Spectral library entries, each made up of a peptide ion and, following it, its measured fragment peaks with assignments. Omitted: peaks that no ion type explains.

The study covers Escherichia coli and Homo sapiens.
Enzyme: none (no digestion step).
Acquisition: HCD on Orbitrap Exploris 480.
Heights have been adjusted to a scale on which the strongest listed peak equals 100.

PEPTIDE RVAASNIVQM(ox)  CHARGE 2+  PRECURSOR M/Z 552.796
1) 939.538 = 40 [b9+]
2) 911.543 = 17 [a9+]
3) 811.480 = 100 [b8+]
4) 794.456 = 4 [b8-NH3+]
5) 783.486 = 75 [a8+]
6) 712.412 = 84 [b7+]
7) 695.389 = 4 [b7-NH3+]
8) 684.417 = 52 [a7+]
9) 599.327 = 58 [b6+]
10) 582.301 = 3 [b6-NH3+]
11) 571.336 = 3 [a6+]
12) 544.281 = 3 [parent-NH3++]
13) 485.283 = 3 [b5+]
14) 398.253 = 4 [b4+]
15) 393.180 = 7 [y3+]
16) 356.710 = 4 [b7++]
17) 294.112 = 32 [y2+]
18) 277.085 = 59 [y2-NH3+]
19) 276.102 = 56 [y2-H2O+]
20) 228.135 = 15 [int(NI)]
21) 166.054 = 57 [y1+]
22) 159.077 = 8 [int(AS)]
23) 131.082 = 8 [int(AS-CO)]
Chance of being right: 99%

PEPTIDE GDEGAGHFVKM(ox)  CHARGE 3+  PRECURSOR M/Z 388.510
1) 540.285 = 25 [y4+]
2) 487.230 = 25 [y9-H2O++]
3) 431.715 = 50 [y8++]
4) 403.205 = 12 [y7++]
5) 399.715 = 15 [y8-CH4SO++]
6) 393.214 = 12 [y3+]
7) 367.686 = 27 [y6++]
8) 342.156 = 10 [int(GHF)]
9) 339.175 = 16 [y5++]
10) 294.148 = 31 [y2+]
11) 230.150 = 9 [y2-CH4SO+]
12) 173.056 = 50 [b2+]
13) 166.053 = 57 [y1+]
14) 145.061 = 35 [a2+]
15) 120.081 = 100 [imm(F)]
16) 110.071 = 59 [imm(H)]
Chance of being right: 99%

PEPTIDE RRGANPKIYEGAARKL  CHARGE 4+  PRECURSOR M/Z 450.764
1) 907.501 = 23 [y8+]
2) 744.436 = 48 [y7+]
3) 726.430 = 13 [y7-H2O+]
4) 615.394 = 100 [y6+]
5) 593.330 = 19 [b10++]
6) 558.371 = 16 [y5+]
7) 528.807 = 12 [b9++]
8) 487.341 = 21 [y4+]
9) 477.605 = 31 [y13+++]
10) 446.514 = 27 [parent-NH3++++]
11) 446.259 = 31 [parent-H2O++++]
12) 438.270 = 20 [b8-H2O++]
13) 390.734 = 70 [b7++]
14) 363.718 = 14 [y7-H2O++]
15) 308.200 = 15 [y6++]
16) 278.161 = 13 [b5++]
17) 136.076 = 54 [imm(Y)]
Chance of being right: 99%